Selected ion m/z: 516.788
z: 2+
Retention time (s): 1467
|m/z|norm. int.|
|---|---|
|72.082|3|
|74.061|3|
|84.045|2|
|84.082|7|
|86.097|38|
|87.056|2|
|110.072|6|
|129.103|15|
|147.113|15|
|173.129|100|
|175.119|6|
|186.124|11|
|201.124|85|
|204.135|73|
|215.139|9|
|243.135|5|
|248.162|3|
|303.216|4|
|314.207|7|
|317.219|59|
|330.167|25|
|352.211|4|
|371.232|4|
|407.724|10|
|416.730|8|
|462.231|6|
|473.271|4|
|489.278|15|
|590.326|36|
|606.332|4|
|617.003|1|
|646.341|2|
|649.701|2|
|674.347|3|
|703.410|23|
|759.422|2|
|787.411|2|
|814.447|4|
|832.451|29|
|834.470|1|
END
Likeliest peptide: SLEITGERK, high
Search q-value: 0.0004; Source protein: Zinc finger CCCH domain-containing protein 13 (Zc3h13, E9Q784); Residues: 1305-1313; Organism: Mus musculus; Neutral mass: 1031.561 Da; Residues the ladder does not order: G6-E7
Ion assignments: 74.06 -> immonium T, 84.05 -> immonium E-H2O, 84.08 -> immonium K-NH3, 86.10 -> immonium L/I, 129.10 -> y(1)-H2O+, 147.11 -> y(1)+, 173.13 -> a(2)+, 201.12 -> b(2)+, 215.14 -> internal-IT, 243.14 -> internal-LE, 303.22 -> y(2)+, 330.17 -> b(3)+, 352.21 -> y(6)++, 407.72 -> y(7)-H2O++, 416.73 -> y(7)++, 473.27 -> y(8)++, 489.28 -> y(4)+, 590.33 -> y(5)+, 703.41 -> y(6)+, 814.45 -> y(7)-H2O+, 832.45 -> y(7)+

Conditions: Organism of origin: Mus musculus. Sample details: material: nuclear extract; extract: GFP-trap immunoprecipitate. Cleaved with trypsin. MS instrument: Q Exactive HF-X | fragmentation: HCD.